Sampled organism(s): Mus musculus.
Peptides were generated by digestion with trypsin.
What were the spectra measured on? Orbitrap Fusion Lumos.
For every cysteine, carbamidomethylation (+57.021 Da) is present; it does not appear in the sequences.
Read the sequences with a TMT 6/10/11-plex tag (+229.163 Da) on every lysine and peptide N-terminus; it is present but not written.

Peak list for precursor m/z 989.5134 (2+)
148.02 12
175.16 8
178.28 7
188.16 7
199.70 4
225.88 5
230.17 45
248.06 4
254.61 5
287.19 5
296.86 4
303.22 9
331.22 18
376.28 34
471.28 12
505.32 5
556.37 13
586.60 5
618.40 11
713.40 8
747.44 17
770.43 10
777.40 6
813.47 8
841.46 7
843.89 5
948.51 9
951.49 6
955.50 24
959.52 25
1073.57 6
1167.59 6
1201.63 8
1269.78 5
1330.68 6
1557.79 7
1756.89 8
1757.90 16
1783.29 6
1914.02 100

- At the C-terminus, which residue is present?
  Lysine, symbol K.

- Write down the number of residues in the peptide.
  Number of residues: 14.

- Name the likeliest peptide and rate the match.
  TM[+15.9949]GIEGANPDELEK
ID confidence: high, 99%

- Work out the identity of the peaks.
  m/z 230.17: intact tag
m/z 303.22: a1
m/z 331.22: b1
m/z 376.28: y1
m/z 471.28: b3-CH4SO
m/z 505.32: y2
m/z 618.40: y3
m/z 713.40: b5-CH4SO
m/z 747.44: y4
m/z 770.43: b6-CH4SO
m/z 777.40: b5
m/z 841.46: b7-CH4SO
m/z 955.50: b8-CH4SO
m/z 959.52: y6
m/z 1073.57: y7
m/z 1167.59: b10-CH4SO
m/z 1201.63: y9
m/z 1330.68: y10

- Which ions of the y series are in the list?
  y1, y2, y3, y4, y6, y7, y9 and y10.

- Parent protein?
  Collagen alpha-6(VI) chain (Col6a6, Q8C6K9), residues 363 to 376.

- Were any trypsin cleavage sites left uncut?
  No missed sites.